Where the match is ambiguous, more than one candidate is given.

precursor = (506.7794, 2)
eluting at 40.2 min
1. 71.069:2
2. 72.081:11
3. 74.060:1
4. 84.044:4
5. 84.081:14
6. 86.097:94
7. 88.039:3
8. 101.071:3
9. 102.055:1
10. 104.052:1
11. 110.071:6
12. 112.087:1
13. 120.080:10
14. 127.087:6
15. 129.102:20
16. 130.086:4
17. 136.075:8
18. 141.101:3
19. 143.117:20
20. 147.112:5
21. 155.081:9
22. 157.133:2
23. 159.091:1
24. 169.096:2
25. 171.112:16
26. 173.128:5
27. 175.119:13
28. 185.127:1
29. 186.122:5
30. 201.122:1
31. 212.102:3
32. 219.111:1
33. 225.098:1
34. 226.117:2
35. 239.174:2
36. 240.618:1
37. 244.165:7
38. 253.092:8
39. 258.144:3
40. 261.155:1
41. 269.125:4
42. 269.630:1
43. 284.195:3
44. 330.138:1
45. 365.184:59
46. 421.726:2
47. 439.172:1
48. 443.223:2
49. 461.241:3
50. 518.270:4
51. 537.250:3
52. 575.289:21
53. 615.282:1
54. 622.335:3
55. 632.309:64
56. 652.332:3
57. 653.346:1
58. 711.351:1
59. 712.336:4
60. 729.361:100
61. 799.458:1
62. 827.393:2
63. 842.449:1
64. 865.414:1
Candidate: GIIPGGGGTQR 0.99
Modifications: none
Formula: C42H73N15O14
Calculated mass: 1011.5461 Da
Matched intensity: 74%
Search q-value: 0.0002
Species: Mytilus edulis
Stretches of unproven order: G1-I2, G8-Q10
Labelled peaks:
74.060	T immonium
84.044	Q-NH3 immonium
86.097	L/I immonium
101.071	Q immonium
112.087	R-NH3 immonium
127.087	int PG-CO
143.117	a2
155.081	int PG
171.112	b2
175.119	y1
212.102	int PGG
269.125	int PGGG
284.195	b3
365.184	y8++
421.726	y9++
461.241	y4
518.270	y5
575.289	y6
615.282	y7-NH3
632.309	y7
711.351	y8-H2O
712.336	y8-NH3
729.361	y8
842.449	y9

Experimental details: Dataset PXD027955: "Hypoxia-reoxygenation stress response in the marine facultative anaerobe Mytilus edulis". The sample was prepared from Mytilus edulis. Sample details: material: digestive gland mitochondria; extract: phosphoprotein enrichment; treatment: hypoxia-reoxygenation (10 min anoxia, 15 min reoxygenation). Digestion: trypsin. Instrument = Q Exactive.